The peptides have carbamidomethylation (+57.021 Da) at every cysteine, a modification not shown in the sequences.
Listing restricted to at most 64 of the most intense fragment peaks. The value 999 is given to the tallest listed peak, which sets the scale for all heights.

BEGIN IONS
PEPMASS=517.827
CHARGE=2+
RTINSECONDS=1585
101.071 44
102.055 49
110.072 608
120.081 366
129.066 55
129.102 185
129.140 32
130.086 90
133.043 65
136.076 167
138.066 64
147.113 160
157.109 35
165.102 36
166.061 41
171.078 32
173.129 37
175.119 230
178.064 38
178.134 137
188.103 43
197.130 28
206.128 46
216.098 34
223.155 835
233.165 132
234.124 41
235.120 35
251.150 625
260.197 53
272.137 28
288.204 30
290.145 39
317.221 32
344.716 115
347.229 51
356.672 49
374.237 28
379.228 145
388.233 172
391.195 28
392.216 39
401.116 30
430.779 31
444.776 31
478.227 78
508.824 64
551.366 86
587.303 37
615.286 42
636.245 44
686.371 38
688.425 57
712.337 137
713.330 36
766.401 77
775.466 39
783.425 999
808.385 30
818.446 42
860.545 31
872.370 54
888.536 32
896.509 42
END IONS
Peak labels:
mz,ion
147.113,y_1
260.197,y_2
347.229,y_3
551.366,b_5
688.425,b_6
344.716,b_6^2
388.233,b_7^2
888.536,b_8
444.776,b_8^2
129.102,y_1-H2O
130.086,y_1-NH3
379.228,b_7-H2O^2
860.545,a_8
508.824,prec-H2O^2
110.072,imm. H
First choice: RPAILHSLK
Confidence: 99%
Molecular formula: C47H83N15O11
Calculated mass: 1033.6396 Da
Intensity explained: 26%
Measured neutral mass: 1033.639 Da
Order taken from the database: R1-L5

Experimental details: Sample organism: Homo sapiens. The sample: material: tumor tissue; clinical group: adamantinomatous craniopharyngioma. Digestion of the proteins employed trypsin. The measurements used Q Exactive Plus as the mass spectrometer and HCD for fragmentation.